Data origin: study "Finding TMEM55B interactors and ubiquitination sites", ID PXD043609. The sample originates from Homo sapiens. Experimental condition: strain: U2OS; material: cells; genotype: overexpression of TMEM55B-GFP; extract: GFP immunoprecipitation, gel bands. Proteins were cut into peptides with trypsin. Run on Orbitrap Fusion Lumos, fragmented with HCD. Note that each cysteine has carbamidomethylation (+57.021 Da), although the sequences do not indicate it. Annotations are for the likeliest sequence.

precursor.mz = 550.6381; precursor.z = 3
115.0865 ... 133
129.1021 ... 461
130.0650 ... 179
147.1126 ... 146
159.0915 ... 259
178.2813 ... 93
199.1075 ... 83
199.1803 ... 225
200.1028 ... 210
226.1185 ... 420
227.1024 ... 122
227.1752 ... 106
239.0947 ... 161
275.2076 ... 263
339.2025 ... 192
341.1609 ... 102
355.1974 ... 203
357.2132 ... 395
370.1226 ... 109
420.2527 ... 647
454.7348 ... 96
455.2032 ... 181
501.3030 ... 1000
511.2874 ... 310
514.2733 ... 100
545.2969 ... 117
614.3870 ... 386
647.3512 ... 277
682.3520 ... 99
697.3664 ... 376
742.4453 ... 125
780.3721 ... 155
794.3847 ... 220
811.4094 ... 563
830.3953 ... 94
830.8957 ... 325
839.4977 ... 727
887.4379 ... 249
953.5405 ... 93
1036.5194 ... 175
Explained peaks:
129.1021	y(1)-H2O
147.1126	y(1)
159.0915	Imm-W
199.1075	int. PE-CO
226.1185	int. PQ
227.1024	int. PE
275.2076	y(2)
339.2025	b(3)-H2O
341.1609	int. PGW
355.1974	int. PEK
357.2132	b(3)
420.2527	y(7)++
454.7348	b(8)++
455.2032	int. PGWN
501.3030	y(4)
511.2874	b(5)
614.3870	y(5)
647.3512	y(11)++
697.3664	b(6)
742.4453	y(6)
794.3847	b(7)-NH3
811.4094	b(7)
839.4977	y(7)
953.5405	y(8)
1036.5194	b(9)
Sequence: KLDPGWNPQIPEKK, 99%
PTMs: none
Formula: C76H120N20O21
Theoretical neutral mass: 1648.8937 Da
Error: -0.7 ppm
Cleavages seen: 9 of 13
Protein match: Acyl-CoA-binding domain-containing protein 6 (ACBD6, Q9BR61)
Measured neutral mass: 1648.892 Da